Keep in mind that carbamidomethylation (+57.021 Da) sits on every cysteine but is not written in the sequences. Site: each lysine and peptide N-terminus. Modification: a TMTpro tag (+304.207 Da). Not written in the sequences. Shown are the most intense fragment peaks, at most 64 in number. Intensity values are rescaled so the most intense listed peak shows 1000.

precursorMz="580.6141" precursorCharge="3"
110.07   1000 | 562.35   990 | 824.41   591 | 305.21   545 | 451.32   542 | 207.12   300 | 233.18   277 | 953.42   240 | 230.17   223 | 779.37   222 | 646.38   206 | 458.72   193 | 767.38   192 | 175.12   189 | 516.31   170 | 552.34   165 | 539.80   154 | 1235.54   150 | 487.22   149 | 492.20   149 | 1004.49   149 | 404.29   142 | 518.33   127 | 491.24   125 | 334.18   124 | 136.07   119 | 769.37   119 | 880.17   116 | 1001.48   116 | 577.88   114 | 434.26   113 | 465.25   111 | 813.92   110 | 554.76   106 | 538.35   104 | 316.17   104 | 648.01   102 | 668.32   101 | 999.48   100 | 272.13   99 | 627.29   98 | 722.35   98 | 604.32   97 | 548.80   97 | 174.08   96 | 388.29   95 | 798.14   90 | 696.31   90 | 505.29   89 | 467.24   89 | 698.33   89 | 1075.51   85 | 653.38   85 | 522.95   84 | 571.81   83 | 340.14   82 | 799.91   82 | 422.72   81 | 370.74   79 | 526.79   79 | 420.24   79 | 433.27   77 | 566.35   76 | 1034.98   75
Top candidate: EACGGHGYLAMNR
Match probability: 0.99
Modified residues: only the fixed ones
Chemical formula: C66[13C]7H115N21[15N]2O22S2
Calculated mass: 1738.8204 Da
Precursor error: +0.0 ppm
Intensity explained: 37%
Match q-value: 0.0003
From protein: Peroxisomal acyl-coenzyme A oxidase 3 (ACOX3, O15254)
Protein positions: 424-436
Stretches of unproven order: A10-N12
Peak assignments:
110.07   1000 = imm. H | 562.35   990 = ? | 824.41   591 = y7 | 305.21   545 = tag ion | 451.32   542 = ? | 207.12   300 = ? | 233.18   277 = ? | 953.42   240 = ? | 230.17   223 = ? | 779.37   222 = b5 | 646.38   206 = ? | 458.72   193 = b6++ | 767.38   192 = y6 | 175.12   189 = y1 | 516.31   170 = ? | 552.34   165 = ? | 539.80   154 = ? | 1235.54   150 = y11 | 487.22   149 = b7++ | 492.20   149 = ? | 1004.49   149 = ? | 404.29   142 = ? | 518.33   127 = ? | 491.24   125 = y4 | 334.18   124 = ? | 136.07   119 = imm. Y | 769.37   119 = ? | 880.17   116 = ? | 1001.48   116 = ? | 577.88   114 = ? | 434.26   113 = b1 | 465.25   111 = ? | 813.92   110 = ? | 554.76   106 = ? | 538.35   104 = ? | 316.17   104 = ? | 648.01   102 = ? | 668.32   101 = ? | 999.48   100 = ? | 272.13   99 = y2-NH3 | 627.29   98 = ? | 722.35   98 = b4 | 604.32   97 = y5 | 548.80   97 = ? | 174.08   96 = ? | 388.29   95 = ? | 798.14   90 = ? | 696.31   90 = ? | 505.29   89 = b2 | 467.24   89 = ? | 698.33   89 = ? | 1075.51   85 = y10 | 653.38   85 = ? | 522.95   84 = ? | 571.81   83 = ? | 340.14   82 = ? | 799.91   82 = ? | 422.72   81 = ? | 370.74   79 = ? | 526.79   79 = ? | 420.24   79 = ? | 433.27   77 = ? | 566.35   76 = ? | 1034.98   75 = ?

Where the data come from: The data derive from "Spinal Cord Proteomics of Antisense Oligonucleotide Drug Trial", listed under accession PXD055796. The sample was taken from Homo sapiens. Sample conditions: run type: fraction series; material: spinal cord tissue; extract: high-pH reversed-phase peptide fraction; fraction: 62. The protease used was trypsin. Run on Orbitrap Astral, fragmented with HCD.